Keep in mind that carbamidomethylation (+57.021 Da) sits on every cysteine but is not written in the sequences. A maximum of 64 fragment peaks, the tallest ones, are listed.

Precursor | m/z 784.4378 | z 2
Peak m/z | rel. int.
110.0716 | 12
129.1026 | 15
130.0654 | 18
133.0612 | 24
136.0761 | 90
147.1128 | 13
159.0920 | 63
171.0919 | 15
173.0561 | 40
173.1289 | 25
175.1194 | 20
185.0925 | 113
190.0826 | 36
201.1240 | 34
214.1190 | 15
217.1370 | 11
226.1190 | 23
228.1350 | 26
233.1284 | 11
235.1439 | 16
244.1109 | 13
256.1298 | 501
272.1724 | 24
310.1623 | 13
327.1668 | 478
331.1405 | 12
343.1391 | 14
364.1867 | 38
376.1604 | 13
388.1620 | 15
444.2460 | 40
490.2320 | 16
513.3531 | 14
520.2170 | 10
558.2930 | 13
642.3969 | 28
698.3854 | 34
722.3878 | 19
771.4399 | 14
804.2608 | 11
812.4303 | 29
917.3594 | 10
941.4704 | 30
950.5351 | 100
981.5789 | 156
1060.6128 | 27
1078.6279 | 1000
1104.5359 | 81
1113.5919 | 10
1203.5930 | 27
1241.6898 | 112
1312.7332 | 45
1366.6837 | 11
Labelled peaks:
147.1128  y1 +K
513.3531  y4 +RPL
642.3969  y5 +E
771.4399  y6 +E
981.5789  y8 +PL
1078.6279  y9 +P
1241.6898  y10 +Y
1312.7332  y11 +A
185.0925  b2 +[Acetyl]-AA
256.1298  b3 +A
327.1668  b4 +A
490.2320  b5 +Y
129.1026  y1-H2O
1060.6128  y9-H2O
228.1350  a3
214.1190  internal-AAA
722.3878  internal-PPLEER
136.0761  imm Y
Assignment: [Acetyl]-AAAAYPPLEERPLK 0.90
Precursor error: +13.0 ppm
Explained intensity: 75%
Cleavages seen: 9 of 13
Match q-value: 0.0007
From protein: Phosphomannomutase (SMACR_00611, A0A8S8ZKK7)
Location: 2-15
Measured neutral mass: 1566.861 Da
Order taken from the database: A1-A2, P7-L8, R11-L13

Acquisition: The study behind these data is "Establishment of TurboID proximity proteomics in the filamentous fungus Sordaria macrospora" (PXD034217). Sample species: Sordaria macrospora. Sample conditions: material: mycelium; medium: Sordaria Westergaard's medium with 50 nM biotin and 40 mg/L arginine; time: 4 days growth; treatment: biotin boost 10 µM, 30 min; extract: biotin affinity purification (Strep-Tactin). enzyme=trypsin. Spectrometer: Q Exactive HF. Peaks come from MaxQuant's processed lists, in which most multiply charged fragments are given as 1+.